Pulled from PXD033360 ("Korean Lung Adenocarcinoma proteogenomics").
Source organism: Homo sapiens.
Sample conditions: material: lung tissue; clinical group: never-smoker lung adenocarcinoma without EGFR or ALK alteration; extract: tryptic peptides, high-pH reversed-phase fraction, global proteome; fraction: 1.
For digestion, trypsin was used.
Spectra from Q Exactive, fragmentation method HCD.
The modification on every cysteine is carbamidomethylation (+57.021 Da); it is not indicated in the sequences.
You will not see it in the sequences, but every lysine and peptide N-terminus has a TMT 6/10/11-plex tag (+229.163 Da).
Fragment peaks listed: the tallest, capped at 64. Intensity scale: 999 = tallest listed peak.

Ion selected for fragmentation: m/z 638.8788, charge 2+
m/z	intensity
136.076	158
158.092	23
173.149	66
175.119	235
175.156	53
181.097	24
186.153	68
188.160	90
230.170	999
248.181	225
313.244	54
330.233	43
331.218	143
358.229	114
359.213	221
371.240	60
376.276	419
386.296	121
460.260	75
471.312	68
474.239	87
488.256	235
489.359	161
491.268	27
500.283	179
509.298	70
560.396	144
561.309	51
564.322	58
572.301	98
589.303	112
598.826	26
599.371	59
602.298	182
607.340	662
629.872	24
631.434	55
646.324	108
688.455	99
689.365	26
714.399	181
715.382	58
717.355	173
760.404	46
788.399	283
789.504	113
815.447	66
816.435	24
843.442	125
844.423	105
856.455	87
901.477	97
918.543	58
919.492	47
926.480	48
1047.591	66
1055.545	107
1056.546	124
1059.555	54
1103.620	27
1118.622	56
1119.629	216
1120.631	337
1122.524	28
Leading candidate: EETGAALK
Assignment confidence: 0.99
PTMs: only the fixed ones | Formula: C50[13C]8H99N11[15N]2O18 | Calculated monoisotopic mass: 1275.7440 Da | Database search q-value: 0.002 | Protein's organism: Homo sapiens | Precursor neutral mass: 1275.743 Da | Order not fixed by the main ion series: none
Labelled peaks: 230.17 tag ion | 376.28 y1 | 788.40 b6 | 488.26 b2 | 359.21 b1 | 717.36 b5 | 489.36 y2 | 560.40 y3 | 331.22 a1 | 789.50 y6 | 589.30 b3 | 646.32 b4 | 688.46 y5 | 901.48 b7 | 460.26 a2 | 918.54 y7 | 631.43 y4 | 561.31 a3 | 760.40 a6 | 689.37 a5 | 629.87 p-H2O 2+